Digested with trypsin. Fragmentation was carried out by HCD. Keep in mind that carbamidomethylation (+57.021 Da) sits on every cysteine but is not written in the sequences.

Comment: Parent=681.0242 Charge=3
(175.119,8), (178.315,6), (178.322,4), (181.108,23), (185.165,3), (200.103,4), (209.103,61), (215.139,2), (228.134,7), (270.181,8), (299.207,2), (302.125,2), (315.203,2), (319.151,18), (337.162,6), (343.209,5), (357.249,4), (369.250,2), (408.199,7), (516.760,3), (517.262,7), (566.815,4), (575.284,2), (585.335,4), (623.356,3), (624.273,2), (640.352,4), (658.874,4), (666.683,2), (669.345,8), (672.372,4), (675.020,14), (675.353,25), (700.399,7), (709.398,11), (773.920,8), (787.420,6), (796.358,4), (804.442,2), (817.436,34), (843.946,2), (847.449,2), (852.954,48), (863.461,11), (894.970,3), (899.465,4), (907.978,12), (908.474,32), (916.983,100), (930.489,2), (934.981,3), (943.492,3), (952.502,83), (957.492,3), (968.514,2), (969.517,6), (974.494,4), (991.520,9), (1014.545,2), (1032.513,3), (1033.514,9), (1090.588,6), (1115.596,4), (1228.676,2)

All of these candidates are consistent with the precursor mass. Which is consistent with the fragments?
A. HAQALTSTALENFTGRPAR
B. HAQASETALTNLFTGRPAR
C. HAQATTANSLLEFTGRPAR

B = HAQASETALTNLFTGRPAR.

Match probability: 99%
Explained peaks: 175.119: y1 +R | 343.209: y3 +PA | 804.442: y7 | 566.815: y10^2 +TNL | 623.356: y11^2 +L | 658.874: y12^2 +A | 709.398: y13^2 +T | 773.920: y14^2 +E | 817.436: y15^2 +S | 852.954: y16^2 +A | 916.983: y17^2 +Q | 952.502: y18^2 +A | 209.103: b2 +HA | 337.162: b3 +Q | 408.199: b4 +A | 624.273: b6 +SE | 796.358: b8 +TA | 640.352: y6-NH3 | 787.420: y7-NH3 | 1014.545: y9-NH3 | 1115.596: y10-NH3 | 1228.676: y11-NH3 | 700.399: y13-H2O^2 | 843.946: y16-H2O^2 | 907.978: y17-H2O^2 | 908.474: y17-NH3^2 | 943.492: y18-H2O^2 | 319.151: b3-H2O | 181.108: a2 | 675.020: parent-H2O^3 | 675.353: parent-NH3^3 | 200.103: int(AQ) | 215.139: int(LT) | 228.134: int(NL)
Apparently also in the isolation window: GVIVQYGGQTPLK, 2+, precursor 680.39. Ions: 270.181: b3 | 357.249: y3 | 369.250: b4 | 863.461: y8 | 991.520: y9 | 1090.588: y10